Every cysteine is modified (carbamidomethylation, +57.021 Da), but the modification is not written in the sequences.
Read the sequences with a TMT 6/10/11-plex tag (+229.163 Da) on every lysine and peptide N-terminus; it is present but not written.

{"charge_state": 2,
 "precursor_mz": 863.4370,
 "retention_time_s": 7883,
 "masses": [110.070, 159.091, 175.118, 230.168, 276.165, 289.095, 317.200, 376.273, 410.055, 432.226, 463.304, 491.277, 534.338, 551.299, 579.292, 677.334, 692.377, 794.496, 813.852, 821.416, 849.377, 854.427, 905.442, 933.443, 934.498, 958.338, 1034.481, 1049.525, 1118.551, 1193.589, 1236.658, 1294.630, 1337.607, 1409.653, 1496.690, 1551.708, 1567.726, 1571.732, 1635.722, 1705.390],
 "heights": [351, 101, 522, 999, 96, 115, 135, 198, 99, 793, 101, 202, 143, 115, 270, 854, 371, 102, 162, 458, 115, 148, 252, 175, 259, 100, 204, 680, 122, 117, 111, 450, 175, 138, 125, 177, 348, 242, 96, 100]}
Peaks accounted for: y1 +R = 175.118 | y2 +T = 276.165 | y5 +CQL = 677.334 | y7 +LD = 905.442 | y8 +E = 1034.481 | y10 +FL = 1294.630 | y11 +D = 1409.653 | b1 +S = 317.200 | b2 +D = 432.226 | b3 +F = 579.292 | b4 +L = 692.377 | b5 +E = 821.416 | b6 +L = 934.498 | b7 +D = 1049.525 | b9 +CQ = 1337.607 | a3 = 551.299 | p-18(2+) = 854.427 | internal CQ = 289.095 | tag ion = 230.168
Best hit: SDFLELDCQLTR
Probability correct: 99%
Modified residues: only the fixed ones; Calculated mass: 1724.8606 Da; Precursor mass error: -0.7 ppm; Intensity explained: 68%; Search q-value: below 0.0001; From protein: GP-PDE domain-containing protein (TRIB1, A0ABI7ZUW0); Residues: 213-224; Precursor neutral mass: 1724.859 Da
Probable co-eluting peptide: FNPETDFLTGK, charge 2, m/z 863.97; its peaks: y1 = 376.273 | b2 = 491.277 | y3 = 534.338 | b6 = 933.443 | b8 = 1193.589 | y9 = 1236.658

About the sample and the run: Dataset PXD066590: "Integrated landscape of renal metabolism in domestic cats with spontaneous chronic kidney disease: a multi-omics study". Species sampled: Felis catus. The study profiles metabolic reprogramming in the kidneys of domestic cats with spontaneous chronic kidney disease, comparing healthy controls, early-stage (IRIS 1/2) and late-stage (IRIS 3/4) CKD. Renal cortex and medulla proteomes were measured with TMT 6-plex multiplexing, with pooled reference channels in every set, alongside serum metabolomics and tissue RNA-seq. Sample details: material: kidney cortex. enzyme=trypsin. The spectra were recorded on Orbitrap Fusion Lumos.